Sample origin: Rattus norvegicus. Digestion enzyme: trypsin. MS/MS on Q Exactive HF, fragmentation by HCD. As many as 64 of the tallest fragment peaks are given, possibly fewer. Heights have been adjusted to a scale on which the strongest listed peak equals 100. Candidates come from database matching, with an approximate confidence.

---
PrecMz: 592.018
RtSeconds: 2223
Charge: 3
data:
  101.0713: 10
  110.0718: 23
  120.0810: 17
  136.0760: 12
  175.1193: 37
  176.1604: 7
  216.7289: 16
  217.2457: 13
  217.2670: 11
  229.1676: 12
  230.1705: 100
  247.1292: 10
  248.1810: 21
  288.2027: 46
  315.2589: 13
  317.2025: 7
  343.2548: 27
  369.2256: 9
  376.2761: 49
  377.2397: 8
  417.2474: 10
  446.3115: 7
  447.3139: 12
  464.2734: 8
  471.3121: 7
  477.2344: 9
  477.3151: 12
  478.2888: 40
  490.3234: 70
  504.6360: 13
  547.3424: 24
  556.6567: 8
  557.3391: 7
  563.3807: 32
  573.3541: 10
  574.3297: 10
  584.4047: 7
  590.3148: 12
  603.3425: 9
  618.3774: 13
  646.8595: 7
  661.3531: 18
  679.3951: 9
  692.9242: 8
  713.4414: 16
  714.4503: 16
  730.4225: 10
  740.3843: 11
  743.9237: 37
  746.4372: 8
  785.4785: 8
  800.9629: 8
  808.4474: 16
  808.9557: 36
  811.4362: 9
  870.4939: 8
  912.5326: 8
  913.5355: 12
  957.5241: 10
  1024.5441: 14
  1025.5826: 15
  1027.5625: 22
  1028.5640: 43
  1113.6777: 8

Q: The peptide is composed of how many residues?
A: 11 residues long.

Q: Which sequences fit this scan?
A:
1. [TMT6plex]-C[Carbamidomethyl]SLAPLK[TMT6plex]EELR (prob. 99%)

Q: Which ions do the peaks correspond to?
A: 175.1193 = y1 | 288.2027 = y2 | 417.2474 = y3 | 1113.6777 = y7 | 557.3391 = y7²⁺ | 692.9242 = y10²⁺ | 477.2344 = b2 | 590.3148 = b3 | 661.3531 = b4 | 679.3951 = b8²⁺ | 743.9237 = b9²⁺ | 740.3843 = b5-H2O | 230.1705 = tag ion
Apparently also in the isolation window: [TMT6plex]-QLLEAQLQQNK[TMT6plex] [z=3] - 376.2761 = y1 | 471.3121 = b2 | 618.3774 = y3 | 713.4414 = b4 | 746.4372 = y4 | 912.5326 = b6